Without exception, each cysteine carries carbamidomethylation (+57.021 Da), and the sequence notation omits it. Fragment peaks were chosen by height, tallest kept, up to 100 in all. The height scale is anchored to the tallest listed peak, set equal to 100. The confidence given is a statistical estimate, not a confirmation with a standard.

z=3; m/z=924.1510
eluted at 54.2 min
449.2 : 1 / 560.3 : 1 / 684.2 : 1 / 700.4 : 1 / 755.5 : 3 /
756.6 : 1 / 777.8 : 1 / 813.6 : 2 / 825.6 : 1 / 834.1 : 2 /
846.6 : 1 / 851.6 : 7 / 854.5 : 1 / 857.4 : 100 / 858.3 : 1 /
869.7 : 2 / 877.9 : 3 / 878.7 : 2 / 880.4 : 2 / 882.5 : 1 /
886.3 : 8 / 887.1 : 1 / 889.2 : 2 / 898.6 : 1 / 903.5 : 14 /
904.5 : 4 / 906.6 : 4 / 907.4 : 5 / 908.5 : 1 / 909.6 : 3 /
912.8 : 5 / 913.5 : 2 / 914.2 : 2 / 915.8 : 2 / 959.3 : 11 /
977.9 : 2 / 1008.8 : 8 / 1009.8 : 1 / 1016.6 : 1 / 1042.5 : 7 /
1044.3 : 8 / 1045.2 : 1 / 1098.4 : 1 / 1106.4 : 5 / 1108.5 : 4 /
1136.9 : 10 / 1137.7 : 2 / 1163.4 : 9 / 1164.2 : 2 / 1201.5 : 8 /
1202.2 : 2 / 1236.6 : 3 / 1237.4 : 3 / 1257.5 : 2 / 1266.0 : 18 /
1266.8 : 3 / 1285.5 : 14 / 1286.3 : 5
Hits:
#1 NSPFNQEQAELLNRLLPTLTESQK (0.99)
Modifications: none
Calculated monoisotopic mass: 2769.4297 Da
Share of listed intensity explained: 51%
Peptide ends: one end was not made by the enzyme
Explained peaks: y8 (903.5), y14++ (813.6), y16++ (913.5), y17++ (977.9), y19++ (1106.4), y20++ (1163.4), y21++ (1236.6), y22+++ (857.4), y23+++ or y8-NH3 (886.3), y11 or y22++ (1285.5), y8 13C (904.5)

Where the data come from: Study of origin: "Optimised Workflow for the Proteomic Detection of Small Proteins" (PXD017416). In terms of species, the sample is from Bacillus subtilis subsp. subtilis str. 168. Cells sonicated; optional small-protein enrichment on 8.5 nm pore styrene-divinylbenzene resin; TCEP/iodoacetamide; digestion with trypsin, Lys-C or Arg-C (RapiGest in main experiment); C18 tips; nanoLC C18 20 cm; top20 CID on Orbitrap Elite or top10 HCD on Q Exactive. Peptides were produced with trypsin as the protease. Fragmentation used: CID. Expect fragment mass errors of up to 0.5 m/z.